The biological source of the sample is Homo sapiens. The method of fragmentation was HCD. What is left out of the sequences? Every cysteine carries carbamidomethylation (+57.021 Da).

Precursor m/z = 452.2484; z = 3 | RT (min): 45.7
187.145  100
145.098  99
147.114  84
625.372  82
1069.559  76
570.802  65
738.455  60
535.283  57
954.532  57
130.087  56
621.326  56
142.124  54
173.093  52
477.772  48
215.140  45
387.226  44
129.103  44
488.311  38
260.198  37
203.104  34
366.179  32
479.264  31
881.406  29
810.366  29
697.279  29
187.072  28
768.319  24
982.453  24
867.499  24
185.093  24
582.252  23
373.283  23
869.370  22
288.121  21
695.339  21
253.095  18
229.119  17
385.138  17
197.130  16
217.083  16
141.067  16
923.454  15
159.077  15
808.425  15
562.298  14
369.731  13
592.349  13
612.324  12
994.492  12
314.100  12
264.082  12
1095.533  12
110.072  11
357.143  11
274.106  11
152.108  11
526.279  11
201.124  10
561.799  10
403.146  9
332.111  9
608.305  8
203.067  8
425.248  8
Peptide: ITADSELHDIIK - confident
Modified residues: none; Monoisotopic mass: 1353.7140 Da; Precursor mass error: +6.9 ppm; Protein: Probable methyltransferase-like protein 25 (METTL25, Q8N6Q8); Taxon: Homo sapiens; Measured neutral mass: 1353.723 Da; Residues whose order the peaks leave open: none
Annotated peaks: {"imm H": 110.07, "y1-H2O": 129.10, "y1-NH3": 130.09, "int(TA-CO)": 145.10, "y1": 147.11, "int(AD-CO)": 159.08, "int(TA)": 173.09, "int(AD)": 187.07, "y3++": 187.15, "b2-H2O": 197.13, "int(DI-CO)": 201.12, "int(DS)": 203.07, "b2": 215.14, "int(SE)": 217.08, "int(DI)": 229.12, "int(HD)": 253.10, "y2": 260.20, "int(ADS)": 274.11, "int(TAD)": 288.12, "int(DSE-H2O)": 314.10, "int(DSE)": 332.11, "int(LHD)": 366.18, "y6++": 369.73, "y3": 373.28, "int(ADSE)": 403.15, "y7-H2O++": 425.25, "y8++": 477.77, "int(LHDI)": 479.26, "y4": 488.31, "y9-H2O++": 526.28, "y9++": 535.28, "y10-H2O++": 561.80, "y10-H2O++ 13C": 562.30, "y10++": 570.80, "y11-H2O++": 612.32, "y11++": 621.33, "y5": 625.37, "y6": 738.46, "y7": 867.50, "y8": 954.53, "b9": 982.45, "y9": 1069.56, "b10": 1095.53}